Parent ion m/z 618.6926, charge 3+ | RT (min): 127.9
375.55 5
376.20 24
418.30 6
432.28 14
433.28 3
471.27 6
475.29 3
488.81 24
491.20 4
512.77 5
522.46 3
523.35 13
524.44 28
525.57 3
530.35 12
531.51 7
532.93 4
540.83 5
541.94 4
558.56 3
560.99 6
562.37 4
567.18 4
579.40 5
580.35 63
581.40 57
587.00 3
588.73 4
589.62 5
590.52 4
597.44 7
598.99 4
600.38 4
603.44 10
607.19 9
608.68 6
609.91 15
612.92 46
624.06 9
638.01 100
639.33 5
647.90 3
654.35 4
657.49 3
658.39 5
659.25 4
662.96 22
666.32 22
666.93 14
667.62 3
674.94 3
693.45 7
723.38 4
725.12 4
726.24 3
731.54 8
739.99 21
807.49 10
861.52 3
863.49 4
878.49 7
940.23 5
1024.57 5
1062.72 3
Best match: (+229.16)-GYHYIIANLGFK(+229.16), confident
Mods: a TMT 6/10/11-plex tag on the N-terminus and a TMT 6/10/11-plex tag on K12
Calculated monoisotopic mass: 1853.0605 Da
Backbone bonds with an ion: 7 of 11
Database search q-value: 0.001
Source protein: Glutamate receptor 4 (GRIA4, P48058)
Position in protein: 234-245
Taxon: Homo sapiens
Explained peaks: {"y1": 376.20, "y2": 523.35, "y3": 580.35, "y4": 693.45, "y5": 807.49, "y6": 878.49, "b5": 863.49, "b6^2": 488.81, "b7^2": 524.44, "b9^2": 638.01, "b10^2": 666.32, "b11^2": 739.99, "y3-18": 562.37, "b2-18 or b5^2": 432.28, "prec-18^3": 612.92}

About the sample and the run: Sample organism: Homo sapiens. Cleavage enzyme: trypsin. Fragmentation by CID; spectra measured on Orbitrap Fusion. The fragment scans are low resolution (about ±0.5 m/z).